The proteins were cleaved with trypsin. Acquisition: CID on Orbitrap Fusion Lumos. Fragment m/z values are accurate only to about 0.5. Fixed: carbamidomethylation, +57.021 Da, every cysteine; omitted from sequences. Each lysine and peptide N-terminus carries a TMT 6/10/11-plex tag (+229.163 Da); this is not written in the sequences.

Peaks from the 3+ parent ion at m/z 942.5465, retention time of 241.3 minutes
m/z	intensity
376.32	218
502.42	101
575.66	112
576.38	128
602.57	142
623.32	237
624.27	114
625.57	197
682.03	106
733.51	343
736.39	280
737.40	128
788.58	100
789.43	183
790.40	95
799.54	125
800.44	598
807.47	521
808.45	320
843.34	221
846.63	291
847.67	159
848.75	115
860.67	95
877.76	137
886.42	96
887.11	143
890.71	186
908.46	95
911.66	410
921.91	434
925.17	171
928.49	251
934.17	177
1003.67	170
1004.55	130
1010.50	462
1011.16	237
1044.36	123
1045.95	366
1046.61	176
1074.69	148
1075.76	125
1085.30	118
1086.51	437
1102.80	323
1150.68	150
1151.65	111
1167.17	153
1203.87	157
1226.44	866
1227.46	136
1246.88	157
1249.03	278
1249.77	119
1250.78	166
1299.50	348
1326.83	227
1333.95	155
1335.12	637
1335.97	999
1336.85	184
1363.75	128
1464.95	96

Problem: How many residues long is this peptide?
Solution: A total of 18 residues.

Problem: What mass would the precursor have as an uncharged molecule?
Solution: 2824.618 Da [(m/z − 1.00728) × 3].

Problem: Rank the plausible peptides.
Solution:
* TYEIAPVFVLMEEEVLKK (0.99)

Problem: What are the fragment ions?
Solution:
y1 376.32
y2 733.51
y3 846.63
y5 1074.69
y6 1203.87
y13²⁺ 1010.50
y14²⁺ 1045.95
y16²⁺ 1167.17
b3 623.32
b4 736.39
b5 807.47
b7 1003.67
b8 1150.68
b9 1249.77
b9²⁺ 625.57
b10²⁺ 682.03
b6-H2O 886.42
y6²⁺ or y11-H2O³⁺ 602.57
b5-H2O or y9²⁺ 789.43
b3 13C 624.27
b4 13C 737.40
b5 13C 808.45
y3 13C 847.67
b7 13C 1004.55
y5 13C 1075.76
b8 13C 1151.65

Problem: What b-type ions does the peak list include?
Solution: b3, b4, b5, b7, b8, b9 and b10.

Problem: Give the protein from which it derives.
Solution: Cysteine sulfinic acid decarboxylase (Csad, Q64611), residues 117 to 134.

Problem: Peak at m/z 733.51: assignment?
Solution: Assignment for m/z 733.51: y2, i.e. the last 2 residues (KK), charge 1+.